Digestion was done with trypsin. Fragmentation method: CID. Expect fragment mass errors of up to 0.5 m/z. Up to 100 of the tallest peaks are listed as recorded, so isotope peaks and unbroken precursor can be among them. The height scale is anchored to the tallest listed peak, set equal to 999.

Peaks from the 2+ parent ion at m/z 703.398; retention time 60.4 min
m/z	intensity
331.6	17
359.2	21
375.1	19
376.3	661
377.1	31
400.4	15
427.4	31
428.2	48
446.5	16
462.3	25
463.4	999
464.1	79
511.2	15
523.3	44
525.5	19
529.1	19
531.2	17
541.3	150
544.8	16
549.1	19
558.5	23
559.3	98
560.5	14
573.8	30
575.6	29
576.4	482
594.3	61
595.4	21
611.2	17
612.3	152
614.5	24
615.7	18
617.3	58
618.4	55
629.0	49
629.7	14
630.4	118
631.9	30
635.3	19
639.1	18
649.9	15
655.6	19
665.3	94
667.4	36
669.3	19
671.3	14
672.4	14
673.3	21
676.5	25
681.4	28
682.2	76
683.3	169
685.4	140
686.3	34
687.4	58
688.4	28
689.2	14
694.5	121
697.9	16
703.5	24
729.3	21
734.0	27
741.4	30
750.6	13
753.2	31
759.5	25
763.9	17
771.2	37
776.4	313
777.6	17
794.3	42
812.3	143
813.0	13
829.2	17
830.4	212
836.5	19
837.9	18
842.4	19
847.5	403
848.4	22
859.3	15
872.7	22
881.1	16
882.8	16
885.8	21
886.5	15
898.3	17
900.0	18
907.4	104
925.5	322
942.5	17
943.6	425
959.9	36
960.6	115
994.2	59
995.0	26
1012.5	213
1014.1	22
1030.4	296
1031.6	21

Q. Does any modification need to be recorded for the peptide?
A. Yes. Modification list: a TMT 6/10/11-plex tag on K11.

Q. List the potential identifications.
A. TASWLAAELSK[+229.1629], 0.99

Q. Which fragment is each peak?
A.
y1	376.3
b4-H2O	428.2
y2	463.4
b5-H2O	541.3
b5	559.3
y8++	573.8
y3	576.4
b6-H2O	612.3
b6	630.4
a7	673.3
b7-H2O	683.3
y4-H2O	687.4
prec-H2O++	694.5
y5	776.4
b8-H2O	812.3
b8	830.4
y6	847.5
y6 isotope	848.4
b9-H2O	925.5
b9 or y7-NH3	943.6
y7	960.6
b10-H2O	1012.5
b10	1030.4
b10 isotope	1031.6